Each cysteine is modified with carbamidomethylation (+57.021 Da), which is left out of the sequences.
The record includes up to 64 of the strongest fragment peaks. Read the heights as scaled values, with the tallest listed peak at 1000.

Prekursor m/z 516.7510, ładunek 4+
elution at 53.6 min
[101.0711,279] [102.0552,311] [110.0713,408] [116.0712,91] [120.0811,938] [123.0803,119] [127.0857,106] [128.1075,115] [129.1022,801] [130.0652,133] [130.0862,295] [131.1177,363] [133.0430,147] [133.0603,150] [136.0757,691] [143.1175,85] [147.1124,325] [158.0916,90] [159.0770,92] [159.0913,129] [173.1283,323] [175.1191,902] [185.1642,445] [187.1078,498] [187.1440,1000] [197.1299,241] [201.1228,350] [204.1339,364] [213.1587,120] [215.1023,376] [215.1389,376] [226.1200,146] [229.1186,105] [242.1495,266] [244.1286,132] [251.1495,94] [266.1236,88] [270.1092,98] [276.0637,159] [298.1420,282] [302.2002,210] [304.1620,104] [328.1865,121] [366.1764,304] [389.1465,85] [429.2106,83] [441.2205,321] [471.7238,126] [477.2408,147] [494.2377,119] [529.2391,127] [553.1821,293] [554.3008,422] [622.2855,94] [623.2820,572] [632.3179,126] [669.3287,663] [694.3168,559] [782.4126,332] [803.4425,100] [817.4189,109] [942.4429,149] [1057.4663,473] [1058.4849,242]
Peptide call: DIHQEAVTIDCIDLHER
Estimated probability: 99%
Molecular formula: C86H138N26O31S
Calculated monoisotopic mass: 2062.9742 Da
Matched intensity: 39%
Bond coverage: 13 of 16
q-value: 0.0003
Residues whose order the peaks leave open: D1-I2, V7-I9
Annotated peaks: 175.12 [y1]; 304.16 [y2]; 441.22 [y3]; 554.30 [y4]; 669.33 [y5]; 782.41 [y6]; 942.44 [y7]; 471.72 [y7 2+]; 1057.47 [y8]; 529.24 [y8 2+]; 229.12 [b2]; 366.18 [b3]; 494.24 [b4]; 623.28 [b5]; 694.32 [b6]; 158.09 [y1-NH3]; 201.12 [a2]; 389.15 [internal IDC]; 101.07 [immonium Q]; 102.06 [immonium E]; 110.07 [immonium H]; 133.04 [immonium C(cam)]

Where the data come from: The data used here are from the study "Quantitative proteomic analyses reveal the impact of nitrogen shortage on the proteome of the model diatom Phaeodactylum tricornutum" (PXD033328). Organism(s): Phaeodactylum tricornutum. Conditions of this sample: strain: Pt1 CCMP2561; material: cells; time: 7 days. Digestion: trypsin. MS instrument: Q Exactive HF | fragmentation: HCD.